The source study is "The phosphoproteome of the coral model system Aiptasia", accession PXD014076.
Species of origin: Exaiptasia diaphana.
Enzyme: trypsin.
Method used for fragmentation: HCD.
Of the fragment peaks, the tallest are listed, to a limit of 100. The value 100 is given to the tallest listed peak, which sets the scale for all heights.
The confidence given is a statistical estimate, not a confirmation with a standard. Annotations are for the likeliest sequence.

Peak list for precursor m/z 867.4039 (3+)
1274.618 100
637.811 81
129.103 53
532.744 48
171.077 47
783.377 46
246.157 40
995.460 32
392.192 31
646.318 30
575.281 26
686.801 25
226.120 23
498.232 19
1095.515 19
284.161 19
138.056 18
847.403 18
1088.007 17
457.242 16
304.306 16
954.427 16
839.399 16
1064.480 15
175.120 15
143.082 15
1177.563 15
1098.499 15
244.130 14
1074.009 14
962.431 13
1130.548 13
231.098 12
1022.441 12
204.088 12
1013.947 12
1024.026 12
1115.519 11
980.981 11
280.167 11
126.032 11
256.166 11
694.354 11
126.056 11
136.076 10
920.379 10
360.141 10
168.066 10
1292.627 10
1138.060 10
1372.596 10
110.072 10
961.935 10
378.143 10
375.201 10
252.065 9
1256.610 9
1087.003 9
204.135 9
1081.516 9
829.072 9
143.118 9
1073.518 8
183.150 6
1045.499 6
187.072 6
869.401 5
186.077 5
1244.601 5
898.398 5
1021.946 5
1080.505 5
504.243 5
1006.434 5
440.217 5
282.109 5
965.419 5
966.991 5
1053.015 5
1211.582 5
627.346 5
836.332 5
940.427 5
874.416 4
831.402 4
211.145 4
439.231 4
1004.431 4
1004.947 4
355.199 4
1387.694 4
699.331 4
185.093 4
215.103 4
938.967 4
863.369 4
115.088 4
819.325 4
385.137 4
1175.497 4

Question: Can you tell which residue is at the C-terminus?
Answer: Residue: arginine (R).

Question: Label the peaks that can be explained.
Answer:
  175.12 y(1)
  246.16 y(2)
  375.20 y(3)
  504.24 y(4)
  575.28 y(5)
  646.32 y(6)
  783.38 y(7)
  392.19 y(7) 2+
  898.40 y(8)
  995.46 y(9)
  498.23 y(9) 2+
  1372.60 y(12)
  686.80 y(12) 2+
  215.10 b(2)
  457.24 b(4)
  627.35 b(6)
  1115.52 b(10)
  1064.48 y(10)-H3PO4
  532.74 y(10)-H3PO4 2+
  1177.56 y(11)-H3PO4
  1274.62 y(12)-H3PO4
  637.81 y(12)-H3PO4 2+
  1387.69 y(13)-H3PO4
  694.35 y(13)-H3PO4 2+
  439.23 b(4)-H2O
  440.22 b(4)-NH3
  1098.50 b(10)-NH3
  1211.58 b(11)-NH3
  1004.95 b(18)-NH3 2+
  115.09 int(AA-CO)
  143.08 int(AA)
  183.15 int(IP-CO)
  211.15 int(IP)
  231.10 int(ET)
  244.13 int(DK)
  360.14 int(EET)
  378.14 int(PLS[+79.9663])
  110.07 imm(H)

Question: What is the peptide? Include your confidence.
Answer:
  VDKNGLEETEIPLS[+79.9663]PDHAAEEAR (near certain, 99%)

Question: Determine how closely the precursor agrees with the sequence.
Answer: theoretical_mz=867.4007; error=+3.7 ppm.